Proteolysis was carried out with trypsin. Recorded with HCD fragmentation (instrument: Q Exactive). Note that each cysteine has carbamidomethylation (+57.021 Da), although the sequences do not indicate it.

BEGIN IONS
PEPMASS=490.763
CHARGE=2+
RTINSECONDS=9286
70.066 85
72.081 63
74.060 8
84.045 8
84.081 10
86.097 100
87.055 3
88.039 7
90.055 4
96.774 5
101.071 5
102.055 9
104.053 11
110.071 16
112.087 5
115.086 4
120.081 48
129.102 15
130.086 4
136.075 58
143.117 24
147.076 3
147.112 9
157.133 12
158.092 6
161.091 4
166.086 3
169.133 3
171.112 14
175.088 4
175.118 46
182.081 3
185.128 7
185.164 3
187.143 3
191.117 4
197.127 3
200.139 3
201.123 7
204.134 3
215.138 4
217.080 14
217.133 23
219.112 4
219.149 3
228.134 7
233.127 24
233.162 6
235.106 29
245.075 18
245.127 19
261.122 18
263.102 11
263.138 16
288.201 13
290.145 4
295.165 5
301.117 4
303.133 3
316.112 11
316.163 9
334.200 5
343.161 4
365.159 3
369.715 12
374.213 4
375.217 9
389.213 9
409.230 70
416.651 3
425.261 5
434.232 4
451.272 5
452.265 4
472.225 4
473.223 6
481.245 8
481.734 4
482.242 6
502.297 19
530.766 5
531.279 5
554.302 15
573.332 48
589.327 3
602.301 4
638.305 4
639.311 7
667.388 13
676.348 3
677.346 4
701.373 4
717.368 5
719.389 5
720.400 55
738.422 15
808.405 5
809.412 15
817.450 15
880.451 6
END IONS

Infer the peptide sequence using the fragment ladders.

Since the precursor at m/z 490.763 has charge 2+, its neutral mass is 979.511 Da.

y series | from C-terminus | start H2O + H+ (19.018):
y1 175.118: +156.100 = R
y2 290.145: +115.027 = D
y3 389.213: +99.068 = V
y4 502.297: +113.084 = L/I
y5 573.332: +71.035 = A
y6 720.400: +147.068 = F
y7 817.450: +97.050 = P
Delta (MH+ - last y): 163.07 = Y

The matching peptide is YPFALVDR; 979.513 Da is its calculated mass. Telling L from I takes more than these masses.

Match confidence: 0.99
Peak assignments:
| m/z | ion |
|---|---|
| 70.066 | immonium P |
| 72.081 | immonium V |
| 86.097 | immonium L/I |
| 88.039 | immonium D |
| 112.087 | immonium R-NH3 |
| 120.081 | immonium F |
| 136.075 | immonium Y |
| 157.133 | internal-AL-CO |
| 158.092 | y1-NH3 |
| 175.118 | y1 |
| 185.128 | internal-AL |
| 191.117 | internal-FA-CO |
| 217.133 | internal-PF-CO |
| 219.112 | internal-FA |
| 233.127 | a2 |
| 245.127 | internal-PF |
| 261.122 | b2 |
| 290.145 | y2 |
| 316.163 | internal-PFA |
| 389.213 | y3 |
| 409.230 | y7(2+) |
| 502.297 | y4 |
| 573.332 | y5 |
| 720.400 | y6 |
| 817.450 | y7 |